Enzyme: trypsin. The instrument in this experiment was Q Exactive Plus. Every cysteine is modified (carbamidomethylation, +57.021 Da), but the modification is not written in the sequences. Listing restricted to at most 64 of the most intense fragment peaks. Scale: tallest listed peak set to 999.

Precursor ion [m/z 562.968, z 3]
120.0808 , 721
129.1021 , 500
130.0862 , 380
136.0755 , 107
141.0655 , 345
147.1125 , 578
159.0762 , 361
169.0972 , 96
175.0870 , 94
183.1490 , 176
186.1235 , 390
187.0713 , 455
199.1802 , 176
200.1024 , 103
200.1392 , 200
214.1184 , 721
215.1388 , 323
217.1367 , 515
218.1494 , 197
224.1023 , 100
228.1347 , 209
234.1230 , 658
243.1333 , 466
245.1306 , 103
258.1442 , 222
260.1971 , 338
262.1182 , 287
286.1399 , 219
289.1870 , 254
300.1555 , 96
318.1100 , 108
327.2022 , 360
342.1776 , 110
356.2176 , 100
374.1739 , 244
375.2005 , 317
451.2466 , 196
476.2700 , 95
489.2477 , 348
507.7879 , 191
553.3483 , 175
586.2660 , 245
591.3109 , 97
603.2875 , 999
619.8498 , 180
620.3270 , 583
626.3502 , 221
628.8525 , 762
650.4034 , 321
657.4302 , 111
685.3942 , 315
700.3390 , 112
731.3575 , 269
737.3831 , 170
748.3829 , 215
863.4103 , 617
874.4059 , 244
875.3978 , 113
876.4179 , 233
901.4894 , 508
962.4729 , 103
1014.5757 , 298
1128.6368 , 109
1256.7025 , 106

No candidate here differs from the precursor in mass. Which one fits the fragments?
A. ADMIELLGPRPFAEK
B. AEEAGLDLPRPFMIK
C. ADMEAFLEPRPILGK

A, i.e. ADMIELLGPRPFAEK. Ion matches (b and y): 11 for A, 2 for B and 4 for C.

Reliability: near certain, 98%
Assigned peaks:
| m/z | ion |
|---|---|
| 120.0808 | immonium F |
| 129.1021 | y1-H2O |
| 130.0862 | y1-NH3 |
| 147.1125 | y1 |
| 159.0762 | a2 |
| 187.0713 | b2 |
| 258.1442 | y2-H2O |
| 318.1100 | b3 |
| 356.2176 | internal IEL |
| 374.1739 | internal MIE |
| 451.2466 | y8++ |
| 507.7879 | y9++ |
| 591.3109 | y5 |
| 619.8498 | y11-H2O++ |
| 628.8525 | y11++ |
| 685.3942 | y12++ |
| 901.4894 | y8 |
| 1014.5757 | y9 |
| 1256.7025 | y11 |
Probable co-eluting peptide: VNIIGEVVDQGSTDLK [z=3] - b2 214.1184, y2 260.1971, b3 327.2022, y4 476.2700, y6 620.3270, b6 626.3502, y7 748.3829, y8 863.4103, y9 962.4729